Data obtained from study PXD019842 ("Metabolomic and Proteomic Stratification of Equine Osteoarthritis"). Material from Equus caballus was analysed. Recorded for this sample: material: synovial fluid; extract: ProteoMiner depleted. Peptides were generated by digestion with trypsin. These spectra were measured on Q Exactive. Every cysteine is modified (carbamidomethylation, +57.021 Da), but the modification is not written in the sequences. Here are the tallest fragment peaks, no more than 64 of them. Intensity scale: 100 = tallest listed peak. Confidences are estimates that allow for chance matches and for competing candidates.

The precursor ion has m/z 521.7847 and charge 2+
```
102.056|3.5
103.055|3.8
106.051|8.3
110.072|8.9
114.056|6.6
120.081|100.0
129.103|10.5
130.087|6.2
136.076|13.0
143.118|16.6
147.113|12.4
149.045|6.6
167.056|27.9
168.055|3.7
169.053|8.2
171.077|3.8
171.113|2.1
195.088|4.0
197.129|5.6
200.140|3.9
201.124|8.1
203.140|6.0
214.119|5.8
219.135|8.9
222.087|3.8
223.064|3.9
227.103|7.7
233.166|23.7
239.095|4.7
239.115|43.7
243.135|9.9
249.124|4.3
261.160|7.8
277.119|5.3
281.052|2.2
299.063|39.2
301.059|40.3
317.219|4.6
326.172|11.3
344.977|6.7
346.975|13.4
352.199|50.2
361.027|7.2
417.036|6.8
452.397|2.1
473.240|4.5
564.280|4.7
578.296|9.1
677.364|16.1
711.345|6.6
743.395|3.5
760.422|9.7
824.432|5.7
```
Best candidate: THIPEVFLS
Est. probability: 0.99
Chemical formula: C49H75N11O14 | Precursor error: +5.1 ppm | Explained intensity: 49% | Bond coverage: 6 of 8 | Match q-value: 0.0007 | Source protein: Vitamin D-binding protein (GC, F6T0P6) | Precursor neutral mass: 1041.555 Da | Cleavage: one end was not made by the enzyme | Order not shown by the fragments: T1-H2, P4-E5
Identified fragments: imm(E) at 102.056; y1 at 106.051; imm(H) at 110.072; imm(F) at 120.081; y2-H2O at 201.124; y2 at 219.135; internal PE at 227.103; internal FL-CO at 233.166; b2 at 239.115; internal FL at 261.160; internal PEV at 326.172; b3 at 352.199; internal PEVF at 473.240; b5 at 578.296; b6 at 677.364; b7 at 824.432